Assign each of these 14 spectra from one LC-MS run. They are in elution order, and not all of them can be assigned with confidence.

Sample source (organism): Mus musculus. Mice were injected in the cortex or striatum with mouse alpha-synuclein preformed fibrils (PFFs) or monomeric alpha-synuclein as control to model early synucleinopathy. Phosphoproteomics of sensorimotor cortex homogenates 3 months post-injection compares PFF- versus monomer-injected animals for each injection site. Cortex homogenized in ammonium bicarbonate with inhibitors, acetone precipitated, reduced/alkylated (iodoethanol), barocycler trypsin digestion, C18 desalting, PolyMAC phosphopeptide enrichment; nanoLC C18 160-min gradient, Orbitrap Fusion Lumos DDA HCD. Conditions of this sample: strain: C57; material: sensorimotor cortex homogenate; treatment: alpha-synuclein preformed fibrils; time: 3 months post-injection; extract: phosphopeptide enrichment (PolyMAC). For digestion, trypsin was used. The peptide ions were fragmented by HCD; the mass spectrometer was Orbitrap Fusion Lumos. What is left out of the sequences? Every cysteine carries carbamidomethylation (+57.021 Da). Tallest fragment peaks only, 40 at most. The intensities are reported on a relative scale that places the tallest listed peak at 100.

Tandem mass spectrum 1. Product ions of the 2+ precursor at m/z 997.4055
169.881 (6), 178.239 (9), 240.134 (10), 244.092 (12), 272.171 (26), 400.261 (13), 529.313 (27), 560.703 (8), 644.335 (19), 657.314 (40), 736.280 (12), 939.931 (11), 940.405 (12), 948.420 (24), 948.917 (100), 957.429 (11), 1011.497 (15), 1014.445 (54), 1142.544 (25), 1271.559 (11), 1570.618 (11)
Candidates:
  SSSFSEEKGES(ph)DDEKPR	0.90
Precursor error: +0.7 ppm; Organism: Mus musculus
Peak assignments: 244.092 (b3-H2O) | 272.171 (y2) | 400.261 (y3) | 529.313 (y4) | 644.335 (y5) | 736.280 (b7-H2O) | 948.420 (precursor-H3PO4^2+) | 957.429 (y8-H3PO4) | 1014.445 (y9-H3PO4) | 1142.544 (y10-H3PO4)

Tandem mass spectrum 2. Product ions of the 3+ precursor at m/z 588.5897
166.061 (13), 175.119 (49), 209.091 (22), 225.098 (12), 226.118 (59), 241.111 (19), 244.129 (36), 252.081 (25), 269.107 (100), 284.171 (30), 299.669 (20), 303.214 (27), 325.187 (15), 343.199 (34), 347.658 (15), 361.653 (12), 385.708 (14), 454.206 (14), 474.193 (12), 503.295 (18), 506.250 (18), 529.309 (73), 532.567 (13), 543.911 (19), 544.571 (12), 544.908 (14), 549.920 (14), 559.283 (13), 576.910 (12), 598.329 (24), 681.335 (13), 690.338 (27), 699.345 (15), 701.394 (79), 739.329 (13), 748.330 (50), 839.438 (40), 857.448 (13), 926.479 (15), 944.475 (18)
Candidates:
  MHSATGHSSS(ph)PTGSLAR	0.80
  MHSATGHSS(ph)SPTGSLAR	0.05
The fragments leave the site open.
Organism: Mus musculus
Peak assignments (top candidate): 175.119 (y1) | 241.111 (a2) | 269.107 (b2) | 361.653 (b7^2+) | 385.708 (y8-H3PO4^2+) | 503.295 (y5) | 544.908 (y16^3+) | 699.345 (y15-H3PO4^2+) | 701.394 (y7) | 739.329 (y15-H2O^2+) | 748.330 (y15^2+) | 857.448 (y9-H3PO4) | 944.475 (y10-H3PO4)

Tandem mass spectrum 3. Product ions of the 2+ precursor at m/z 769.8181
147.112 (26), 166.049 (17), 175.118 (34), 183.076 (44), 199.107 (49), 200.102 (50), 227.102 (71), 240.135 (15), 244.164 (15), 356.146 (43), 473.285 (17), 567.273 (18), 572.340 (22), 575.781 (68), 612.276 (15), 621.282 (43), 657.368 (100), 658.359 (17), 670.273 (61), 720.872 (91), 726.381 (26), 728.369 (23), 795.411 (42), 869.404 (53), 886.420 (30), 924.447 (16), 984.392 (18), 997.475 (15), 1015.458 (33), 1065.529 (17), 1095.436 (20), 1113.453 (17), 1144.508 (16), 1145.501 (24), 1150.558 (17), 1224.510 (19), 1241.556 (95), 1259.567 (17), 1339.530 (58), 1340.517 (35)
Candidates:
  AQPEECS(ph)PSGLQR	0.99
Precursor error: -1.0 ppm; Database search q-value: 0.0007; Organism: Mus musculus
Peak assignments: 175.118 (y1) | 183.076 (b2-NH3) | 199.107 (int(PE-CO)) | 200.102 (b2) | 227.102 (int(PE)) | 356.146 (int(PEE)) | 473.285 (y4) | 621.282 (y11-H3PO4^2+) | 657.368 (y6) | 670.273 (y11^2+) | 726.381 (y7-H3PO4) | 886.420 (y8-H3PO4) | 984.392 (y8) | 1015.458 (y9-H3PO4) | 1095.436 (y9-H2O) | 1113.453 (y9) | 1144.508 (y10-H3PO4) | 1241.556 (y11-H3PO4) | 1339.530 (y11)

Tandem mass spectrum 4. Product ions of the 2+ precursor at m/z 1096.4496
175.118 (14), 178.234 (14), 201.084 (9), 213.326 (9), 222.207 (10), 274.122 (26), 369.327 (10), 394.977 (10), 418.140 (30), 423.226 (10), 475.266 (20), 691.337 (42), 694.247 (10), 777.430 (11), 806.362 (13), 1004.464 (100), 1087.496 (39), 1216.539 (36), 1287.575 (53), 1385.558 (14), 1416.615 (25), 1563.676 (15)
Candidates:
  ICEQFEAET(ph)PTDSEATQR	0.99
Precursor error: +3.2 ppm; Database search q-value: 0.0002; Organism: Mus musculus
Peak assignments: 175.118 (y1) | 274.122 (b2) | 418.140 (int(CEQ)) | 475.266 (y4) | 691.337 (y6) | 806.362 (y7) | 1004.464 (y9) | 1087.496 (y10-H3PO4) | 1216.539 (y11-H3PO4) | 1287.575 (y12-H3PO4) | 1385.558 (y12) | 1416.615 (y13-H3PO4)

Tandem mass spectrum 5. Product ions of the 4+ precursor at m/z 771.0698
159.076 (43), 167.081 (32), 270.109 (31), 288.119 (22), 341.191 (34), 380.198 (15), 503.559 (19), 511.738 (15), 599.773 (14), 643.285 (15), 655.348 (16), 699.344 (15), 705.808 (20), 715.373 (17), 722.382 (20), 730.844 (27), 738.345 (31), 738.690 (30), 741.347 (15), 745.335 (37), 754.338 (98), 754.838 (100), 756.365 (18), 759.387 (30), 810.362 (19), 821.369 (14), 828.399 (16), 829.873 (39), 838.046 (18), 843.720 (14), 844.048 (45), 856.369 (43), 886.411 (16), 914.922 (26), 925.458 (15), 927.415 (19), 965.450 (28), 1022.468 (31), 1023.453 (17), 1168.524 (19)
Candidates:
  TGEPS(ph)PPHDVLHEPPDTVS(ph)DDDKDHGK	0.50
  TGEPS(ph)PPHDVLHEPPDT(ph)VSDDDKDHGK	0.35
The fragments leave the site open.
Organism: Mus musculus
Peak assignments (top candidate): 159.076 (b2) | 270.109 (b3-H2O) | 288.119 (b3) | 341.191 (y3) | 599.773 (y11-H3PO4^2+) | 699.344 (y6) | 705.808 (y13-H3PO4^2+) | 738.345 (b14-H3PO4^2+) | 754.338 (y14-H3PO4^2+) | 754.838 (y14-H3PO4^2+ iso1) | 844.048 (y22^3+)

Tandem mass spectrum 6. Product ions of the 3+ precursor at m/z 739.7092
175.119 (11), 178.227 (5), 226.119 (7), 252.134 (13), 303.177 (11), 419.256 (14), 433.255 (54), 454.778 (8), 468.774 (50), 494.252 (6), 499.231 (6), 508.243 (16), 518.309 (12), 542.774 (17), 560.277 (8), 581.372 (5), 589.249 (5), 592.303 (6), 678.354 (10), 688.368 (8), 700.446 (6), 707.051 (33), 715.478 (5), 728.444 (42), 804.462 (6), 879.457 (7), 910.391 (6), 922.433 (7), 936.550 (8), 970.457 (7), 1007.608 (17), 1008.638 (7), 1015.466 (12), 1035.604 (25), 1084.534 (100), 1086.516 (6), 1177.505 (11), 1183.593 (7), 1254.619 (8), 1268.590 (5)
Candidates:
  RPLTLFHAVPS(ph)TEKQEQR	0.65
  RPLTLFHAVPST(ph)EKQEQR	0.35
The fragments leave the site open.
Organism: Mus musculus
Peak assignments (top candidate): 175.119 (y1) | 303.177 (y2) | 433.255 (b7^2+) | 468.774 (b8^2+) | 518.309 (b9^2+) | 542.774 (y9-H3PO4^2+) | 560.277 (y4) | 581.372 (b5) | 592.303 (y10-H3PO4^2+) | 688.368 (y5) | 700.446 (a6) | 707.051 (precursor-H3PO4^3+) | 728.444 (b6) | 936.550 (b8) | 1007.608 (a9) | 1035.604 (b9) | 1084.534 (y9-H3PO4) | 1183.593 (y10-H3PO4)

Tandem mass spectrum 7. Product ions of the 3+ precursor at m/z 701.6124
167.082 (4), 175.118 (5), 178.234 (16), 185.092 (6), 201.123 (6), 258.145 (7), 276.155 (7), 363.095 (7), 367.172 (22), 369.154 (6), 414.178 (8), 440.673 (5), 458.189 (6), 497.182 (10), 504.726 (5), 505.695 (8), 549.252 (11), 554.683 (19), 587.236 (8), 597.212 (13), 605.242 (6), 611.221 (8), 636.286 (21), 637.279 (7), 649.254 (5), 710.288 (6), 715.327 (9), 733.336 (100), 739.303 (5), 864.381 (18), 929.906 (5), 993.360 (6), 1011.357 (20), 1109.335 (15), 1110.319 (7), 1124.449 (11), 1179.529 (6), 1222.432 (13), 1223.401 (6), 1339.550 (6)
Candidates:
  QSS(ph)FPHCSDLMPSGSEEK	0.50
  QS(ph)SFPHCSDLMPSGSEEK	0.40
The fragments leave the site open.
Organism: Mus musculus
Peak assignments (top candidate): 167.082 (int(PS-H2O)) | 185.092 (int(PS)) | 258.145 (y2-H2O) | 276.155 (y2) | 363.095 (int(CSD)) | 367.172 (y7^2+) | 458.189 (int(PSGSE)) | 549.252 (y5) | 554.683 (b9-H2O^2+) | 597.212 (int(PHCSD)) | 611.221 (b10-H2O^2+) | 636.286 (y6) | 710.288 (int(PHCSDL)) | 715.327 (y7-H2O) | 733.336 (y7) | 864.381 (y8) | 1011.357 (b8) | 1109.335 (b9-NH3) | 1179.529 (y11) | 1222.432 (b10-NH3) | 1339.550 (y12)

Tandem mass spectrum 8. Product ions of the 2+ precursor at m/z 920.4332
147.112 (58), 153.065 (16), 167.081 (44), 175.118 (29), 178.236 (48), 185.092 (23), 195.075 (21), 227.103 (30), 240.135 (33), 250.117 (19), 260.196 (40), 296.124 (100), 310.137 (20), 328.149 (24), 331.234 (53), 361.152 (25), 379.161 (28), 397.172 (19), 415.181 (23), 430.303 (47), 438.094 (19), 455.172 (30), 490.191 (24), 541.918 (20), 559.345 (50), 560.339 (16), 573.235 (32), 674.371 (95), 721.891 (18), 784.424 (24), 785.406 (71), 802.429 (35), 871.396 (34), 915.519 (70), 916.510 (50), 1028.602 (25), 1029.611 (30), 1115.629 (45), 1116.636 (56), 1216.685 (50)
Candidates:
  ETS(ph)PETSLIQDEVALK	0.85
  ET(ph)SPETSLIQDEVALK	0.15
The fragments leave the site open.
Precursor error: -1.7 ppm; Organism: Mus musculus
Peak assignments (top candidate): 147.112 (y1) | 227.103 (int(PE)) | 260.196 (y2) | 328.149 (int(PET)) | 331.234 (y3) | 397.172 (b4-H3PO4) | 415.181 (int(PETS)) | 430.303 (y4) | 559.345 (y5) | 674.371 (y6) | 721.891 (y13^2+) | 784.424 (y7-H2O) | 785.406 (y7-NH3) | 802.429 (y7) | 915.519 (y8) | 1028.602 (y9) | 1029.611 (y9 iso1) | 1115.629 (y10) | 1116.636 (y10 iso1) | 1216.685 (y11)

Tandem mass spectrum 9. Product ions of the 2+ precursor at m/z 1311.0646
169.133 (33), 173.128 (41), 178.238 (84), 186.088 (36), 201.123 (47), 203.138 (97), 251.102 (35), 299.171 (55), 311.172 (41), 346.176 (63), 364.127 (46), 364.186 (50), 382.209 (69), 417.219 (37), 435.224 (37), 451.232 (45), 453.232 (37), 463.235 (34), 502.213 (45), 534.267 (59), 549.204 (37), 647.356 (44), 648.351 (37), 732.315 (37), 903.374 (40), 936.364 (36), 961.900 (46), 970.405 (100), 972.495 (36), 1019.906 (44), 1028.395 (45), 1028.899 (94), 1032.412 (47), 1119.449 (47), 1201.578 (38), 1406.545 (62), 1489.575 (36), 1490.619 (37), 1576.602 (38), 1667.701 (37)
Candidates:
  DKEETEGNESSEATS(ph)PVNAIYSLA	0.80
  DKEETEGNESSEAT(ph)SPVNAIYSLA	0.10
The fragments leave the site open.
Organism: Mus musculus
Peak assignments (top candidate): 203.138 (y2) | 299.171 (int(NAI)) | 311.172 (int(PVN)) | 346.176 (int(IYS-H2O)) | 364.127 (int(S(ph)PV)) | 364.186 (int(IYS)) | 382.209 (int(PVNA)) | 435.224 (y4-H2O) | 453.232 (y4) | 502.213 (b4) | 732.315 (b6) | 903.374 (b8) | 1019.906 (b19-NH3^2+) | 1028.395 (b19^2+) | 1028.899 (b19^2+ iso1) | 1032.412 (b9) | 1119.449 (b10) | 1406.545 (b13) | 1489.575 (b14-H2O) | 1576.602 (b15-H3PO4)

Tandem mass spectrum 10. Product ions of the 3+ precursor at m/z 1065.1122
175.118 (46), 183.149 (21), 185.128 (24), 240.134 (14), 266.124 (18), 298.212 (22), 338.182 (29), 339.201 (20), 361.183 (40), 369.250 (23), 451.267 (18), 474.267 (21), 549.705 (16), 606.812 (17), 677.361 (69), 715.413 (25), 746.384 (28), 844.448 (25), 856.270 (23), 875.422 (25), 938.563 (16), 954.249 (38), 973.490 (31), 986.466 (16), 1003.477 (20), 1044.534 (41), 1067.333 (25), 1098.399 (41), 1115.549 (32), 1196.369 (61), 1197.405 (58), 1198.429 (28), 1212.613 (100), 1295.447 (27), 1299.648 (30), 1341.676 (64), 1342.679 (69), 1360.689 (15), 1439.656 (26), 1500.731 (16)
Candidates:
  HQMS(ph)CDDIEVLSTGTPLQQES(ph)PELYR	0.99
Precursor error: -1.1 ppm; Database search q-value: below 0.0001; Organism: Mus musculus
Peak assignments: 175.118 (y1) | 266.124 (b2) | 338.182 (y2) | 339.201 (int(PLQ)) | 451.267 (y3) | 549.705 (b9-H3PO4^2+) | 677.361 (y5) | 746.384 (y6-H3PO4) | 856.270 (b7-H3PO4) | 875.422 (y7-H3PO4) | 954.249 (b7) | 1003.477 (y8-H3PO4) | 1067.333 (b8) | 1098.399 (b9-H3PO4) | 1196.369 (b9) | 1295.447 (b10) | 1341.676 (y11-H3PO4) | 1342.679 (y11-H3PO4 iso1) | 1439.656 (y11)

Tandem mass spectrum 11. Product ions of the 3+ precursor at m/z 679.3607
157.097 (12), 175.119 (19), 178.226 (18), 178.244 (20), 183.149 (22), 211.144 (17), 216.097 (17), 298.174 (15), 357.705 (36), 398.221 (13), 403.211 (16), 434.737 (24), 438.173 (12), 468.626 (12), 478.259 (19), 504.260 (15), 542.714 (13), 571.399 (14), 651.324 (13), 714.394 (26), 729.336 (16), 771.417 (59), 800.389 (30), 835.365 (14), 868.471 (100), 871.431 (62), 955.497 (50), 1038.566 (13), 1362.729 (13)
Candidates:
  KDEWGLAAPISPGPLTPMR	0.99
Precursor error: +2.1 ppm; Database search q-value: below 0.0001; Organism: Mus musculus
Peak assignments: 175.119 (y1) | 183.149 (int(PI-CO)) | 211.144 (int(PI)) | 298.174 (int(PIS)) | 357.705 (y6^2+) | 403.211 (y3) | 434.737 (y8^2+) | 478.259 (y9^2+) | 504.260 (y4) | 714.394 (y6) | 771.417 (y7) | 800.389 (b7) | 868.471 (y8) | 871.431 (b8) | 955.497 (y9)

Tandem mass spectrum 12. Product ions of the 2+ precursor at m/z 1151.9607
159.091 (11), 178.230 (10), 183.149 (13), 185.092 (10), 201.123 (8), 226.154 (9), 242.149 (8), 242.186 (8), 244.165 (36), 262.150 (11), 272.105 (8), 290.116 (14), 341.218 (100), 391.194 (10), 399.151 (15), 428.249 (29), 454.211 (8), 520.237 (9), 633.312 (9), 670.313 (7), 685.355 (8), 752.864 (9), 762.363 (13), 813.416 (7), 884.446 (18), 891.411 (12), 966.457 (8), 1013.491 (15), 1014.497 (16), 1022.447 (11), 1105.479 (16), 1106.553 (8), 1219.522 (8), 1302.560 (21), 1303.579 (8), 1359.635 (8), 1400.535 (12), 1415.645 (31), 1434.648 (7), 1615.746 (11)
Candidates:
  AMSMASILT(ph)NT(ph)MEELEESR	0.70
  AMSMAS(ph)ILTNT(ph)MEELEESR	0.25
The fragments leave the site open.
Organism: Mus musculus
Peak assignments (top candidate): 262.150 (y2) | 272.105 (b3-H2O) | 290.116 (b3) | 391.194 (y3) | 520.237 (y4) | 762.363 (y6) | 891.411 (y7) | 1022.447 (y8) | 1105.479 (y9-H3PO4) | 1219.522 (y10-H3PO4) | 1400.535 (y11-H3PO4)

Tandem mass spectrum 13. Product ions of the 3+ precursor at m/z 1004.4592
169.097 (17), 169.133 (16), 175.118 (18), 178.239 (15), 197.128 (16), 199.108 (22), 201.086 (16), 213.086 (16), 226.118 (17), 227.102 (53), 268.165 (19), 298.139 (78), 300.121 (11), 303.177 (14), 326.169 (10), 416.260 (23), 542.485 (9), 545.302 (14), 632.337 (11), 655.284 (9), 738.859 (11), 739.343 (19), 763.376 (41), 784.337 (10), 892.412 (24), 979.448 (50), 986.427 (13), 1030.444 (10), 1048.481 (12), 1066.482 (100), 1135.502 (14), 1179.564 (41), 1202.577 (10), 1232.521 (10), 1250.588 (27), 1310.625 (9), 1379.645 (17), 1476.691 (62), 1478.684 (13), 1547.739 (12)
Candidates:
  AEAESGLGS(ph)PTSTPVAPEALSSEMSELGAR	0.45
  AEAES(ph)GLGSPTSTPVAPEALSSEMSELGAR	0.25
  AEAESGLGSPTST(ph)PVAPEALSSEMSELGAR	0.20
  AEAESGLGSPTS(ph)TPVAPEALSSEMSELGAR	0.10
The fragments leave the site open.
Organism: Mus musculus
Peak assignments (top candidate): 169.097 (int(AP)) | 169.133 (int(PV-CO)) | 175.118 (y1) | 197.128 (int(PV)) | 199.108 (int(PT)) | 201.086 (b2) | 227.102 (int(PE)) | 268.165 (int(PVA)) | 298.139 (int(APE)) | 303.177 (y3) | 416.260 (y4) | 545.302 (y5) | 632.337 (y6) | 738.859 (y14^2+) | 763.376 (y7) | 784.337 (b9-H3PO4) | 892.412 (y8) | 979.448 (y9) | 1048.481 (y10-H2O) | 1066.482 (y10) | 1179.564 (y11) | 1379.645 (y13) | 1476.691 (y14) | 1547.739 (y15)

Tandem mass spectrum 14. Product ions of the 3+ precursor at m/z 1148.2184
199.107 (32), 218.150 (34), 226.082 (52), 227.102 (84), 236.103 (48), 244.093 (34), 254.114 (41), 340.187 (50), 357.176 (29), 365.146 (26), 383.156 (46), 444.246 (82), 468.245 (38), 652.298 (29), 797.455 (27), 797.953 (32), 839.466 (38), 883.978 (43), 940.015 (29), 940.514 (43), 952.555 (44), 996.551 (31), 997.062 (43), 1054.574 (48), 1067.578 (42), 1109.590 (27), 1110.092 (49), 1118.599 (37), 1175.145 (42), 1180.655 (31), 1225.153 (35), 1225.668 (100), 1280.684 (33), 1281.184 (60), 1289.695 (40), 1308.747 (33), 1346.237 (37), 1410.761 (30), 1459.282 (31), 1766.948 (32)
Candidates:
  SSSS(ph)PELQTLQDILGDLGDKIDIGRLS(ph)PEAK	0.35
  SSS(ph)SPELQTLQDILGDLGDKIDIGRLS(ph)PEAK	0.20
  S(ph)SSSPELQTLQDILGDLGDKIDIGRLS(ph)PEAK	0.15
  SS(ph)SSPELQTLQDILGDLGDKIDIGRLS(ph)PEAK	0.15
The fragments leave the site open.
Organism: Mus musculus
Peak assignments (top candidate): 218.150 (y2) | 244.093 (b3-H2O) | 340.187 (int(PEL)) | 357.176 (int(LQD)) | 444.246 (y4) | 468.245 (int(PELQ)) | 797.455 (y15-H3PO4^2+) | 797.953 (y15-H3PO4^2+ iso1) | 839.466 (y8-H3PO4) | 940.015 (y18-H3PO4^2+) | 940.514 (y18-H3PO4^2+ iso1) | 952.555 (y9-H3PO4) | 996.551 (y19-H3PO4^2+) | 1067.578 (y10-H3PO4) | 1180.655 (y11-H3PO4) | 1225.153 (y23-H3PO4^2+) | 1308.747 (y12-H3PO4)